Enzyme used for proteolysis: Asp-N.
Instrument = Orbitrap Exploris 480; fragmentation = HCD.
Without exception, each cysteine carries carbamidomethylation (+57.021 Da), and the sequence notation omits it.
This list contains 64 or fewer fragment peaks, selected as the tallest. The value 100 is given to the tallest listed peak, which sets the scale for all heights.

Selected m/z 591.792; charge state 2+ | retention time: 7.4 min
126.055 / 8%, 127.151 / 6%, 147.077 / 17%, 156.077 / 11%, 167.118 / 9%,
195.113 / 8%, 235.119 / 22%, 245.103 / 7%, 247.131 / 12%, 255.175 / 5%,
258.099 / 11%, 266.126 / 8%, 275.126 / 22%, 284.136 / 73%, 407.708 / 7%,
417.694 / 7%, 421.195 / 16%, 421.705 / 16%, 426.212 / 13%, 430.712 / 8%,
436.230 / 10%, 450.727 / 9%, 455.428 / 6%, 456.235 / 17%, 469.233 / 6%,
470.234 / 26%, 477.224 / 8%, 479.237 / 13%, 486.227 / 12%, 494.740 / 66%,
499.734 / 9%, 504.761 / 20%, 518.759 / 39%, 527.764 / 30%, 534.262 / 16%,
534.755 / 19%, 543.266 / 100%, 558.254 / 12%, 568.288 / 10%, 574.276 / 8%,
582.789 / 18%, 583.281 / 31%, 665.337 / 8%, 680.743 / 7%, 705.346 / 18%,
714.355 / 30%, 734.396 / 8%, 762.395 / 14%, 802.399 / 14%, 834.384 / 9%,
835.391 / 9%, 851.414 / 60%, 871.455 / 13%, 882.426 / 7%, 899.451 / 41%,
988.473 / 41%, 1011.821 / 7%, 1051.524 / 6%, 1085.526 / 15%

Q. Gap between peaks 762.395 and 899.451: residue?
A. Taking the difference yields 137.056, in agreement with histidine (H), residue mass 137.059.

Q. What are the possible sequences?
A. PPHHRHHHQ
Probability: 0.99

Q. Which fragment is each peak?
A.
y8++ 543.266
y2+ 284.136
y7++ 494.740
y6+ 851.414
y7+ 988.473
b7+ 899.451
b8++ 518.759
prec-NH3++ 583.281
y5+ 714.355
internal HH 275.126
b4++ 235.119
y8-NH3++ 534.755
prec-H2O++ 582.789
y1+ 147.077
y3+ 421.195
y8+ 1085.526
internal PHHRHH 802.399
b6+ 762.395
y6++ 426.212
a7+ 871.455
y4+ 558.254
internal HH-CO 247.131
y7-NH3++ 486.227
internal HHRH 568.288
y6-NH3+ 13C 835.391
a2+ 167.118
y6-NH3+ 834.384
internal PHHRH 665.337
y2-H2O+ 266.126
a6+ 734.396
b2+ 195.113
b7-NH3+ 882.426
y6-NH3++ 417.694
b4+ 469.233

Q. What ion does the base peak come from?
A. You are looking at y8++ at m/z 543.266, which corresponds to the last 8 residues (PHHRHHHQ), charge 2+.

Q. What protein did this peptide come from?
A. Ankyrin repeat domain-containing protein 17 isoform X1 (LOC113496677, A0A7E5VUF2), residues 163 to 171.

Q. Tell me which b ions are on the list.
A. b2, b4, b6, b7 and b8.

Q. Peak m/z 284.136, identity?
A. That peak, m/z 284.136, is y2+: the last 2 residues (HQ), charge 1+.